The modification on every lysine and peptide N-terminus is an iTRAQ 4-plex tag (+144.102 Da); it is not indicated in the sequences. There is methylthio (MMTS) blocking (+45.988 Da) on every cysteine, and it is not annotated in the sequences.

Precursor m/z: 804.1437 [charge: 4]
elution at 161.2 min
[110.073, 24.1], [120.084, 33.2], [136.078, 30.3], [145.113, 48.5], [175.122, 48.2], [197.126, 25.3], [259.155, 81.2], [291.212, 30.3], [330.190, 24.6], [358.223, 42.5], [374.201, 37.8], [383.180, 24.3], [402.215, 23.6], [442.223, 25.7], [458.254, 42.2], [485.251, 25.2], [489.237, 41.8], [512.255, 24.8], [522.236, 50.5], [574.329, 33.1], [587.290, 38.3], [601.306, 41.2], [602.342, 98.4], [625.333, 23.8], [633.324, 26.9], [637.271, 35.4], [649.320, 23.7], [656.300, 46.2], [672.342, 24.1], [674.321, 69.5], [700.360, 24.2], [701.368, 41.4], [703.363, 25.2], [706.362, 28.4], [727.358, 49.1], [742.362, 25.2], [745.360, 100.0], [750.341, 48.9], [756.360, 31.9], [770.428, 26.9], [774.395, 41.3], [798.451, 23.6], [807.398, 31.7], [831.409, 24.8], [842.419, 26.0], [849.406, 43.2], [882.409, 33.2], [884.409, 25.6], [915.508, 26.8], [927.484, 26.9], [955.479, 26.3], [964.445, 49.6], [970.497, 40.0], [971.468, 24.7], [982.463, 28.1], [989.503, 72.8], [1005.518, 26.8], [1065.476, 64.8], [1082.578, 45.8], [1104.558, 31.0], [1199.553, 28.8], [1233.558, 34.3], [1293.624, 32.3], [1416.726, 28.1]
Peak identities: 175.122 -> y1 +R; 1005.518 -> y8; 774.395 -> y12^2; 259.155 -> b1 +N; 358.223 -> b2 +V; 602.342 -> b4 +PF; 798.451 -> b6 +PV; 1199.553 -> y20-H2O^2; 120.084 -> immonium F
Possible identities:
  NVPFPVFADAMFADDRRDWP[+15.9949]GFVVER | 40%
  NVPFPVFADAMFADDRRDW[+15.9949]PGFVVER | 35%
  NVPFPVFADAM[+15.9949]FADDRRDWPGFVVER | 10%
From protein: Probable inorganic carbon transporter subunit DabA (dabA, B5ERS0)
Species: Acidithiobacillus ferrooxidans
Precursor neutral mass: 3212.546 Da

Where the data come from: The biological material was derived from Acidithiobacillus ferrooxidans ATCC 53993. Sample details: strain: ATCC 53993; material: cells; itraq mix: control (114), adapted to 100 mM CdSO4 (115), 60 min shock in 75 mM CdSO4 (116). Peptides were produced with trypsin as the protease. Instrument: TripleTOF 5600.